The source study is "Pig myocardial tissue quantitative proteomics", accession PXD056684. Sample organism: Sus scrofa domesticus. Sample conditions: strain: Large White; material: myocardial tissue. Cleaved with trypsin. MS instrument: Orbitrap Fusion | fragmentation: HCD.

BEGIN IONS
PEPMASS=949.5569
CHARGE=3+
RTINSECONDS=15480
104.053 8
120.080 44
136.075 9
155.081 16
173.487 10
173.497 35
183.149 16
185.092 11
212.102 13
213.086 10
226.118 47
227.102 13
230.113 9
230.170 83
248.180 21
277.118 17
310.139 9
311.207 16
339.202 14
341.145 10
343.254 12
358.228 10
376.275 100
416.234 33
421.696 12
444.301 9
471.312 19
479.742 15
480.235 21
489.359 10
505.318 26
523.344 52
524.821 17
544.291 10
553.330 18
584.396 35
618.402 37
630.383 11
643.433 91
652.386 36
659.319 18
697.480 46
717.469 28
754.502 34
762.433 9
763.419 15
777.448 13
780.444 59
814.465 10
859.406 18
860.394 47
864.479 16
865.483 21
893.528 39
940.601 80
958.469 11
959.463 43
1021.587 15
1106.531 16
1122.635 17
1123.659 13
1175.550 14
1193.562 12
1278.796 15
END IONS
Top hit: (+229.16)-QILLGPNTGLSGGMPGALPSLPGK(+229.16)I
Assignment confidence: good
Precursor error: -0.6 ppm
Share of listed intensity explained: 32%
Cleavages seen: 10 of 24
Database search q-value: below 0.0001
Observed mass: 2845.649 Da
Order not fixed by the main ion series: P6-G9, L10-M14, P15-L18, P19-L21, P22-G23, K24-I25
Assigned peaks: Imm-M 104.053, PGA internal 226.118, whole tag 230.170, PGAL internal 339.202, b1 358.228, b2 471.312, y2 489.359, b3 584.396, y4 643.433, b4 697.480, b5 754.502, y7 940.601, b9 1123.659, y11 1278.796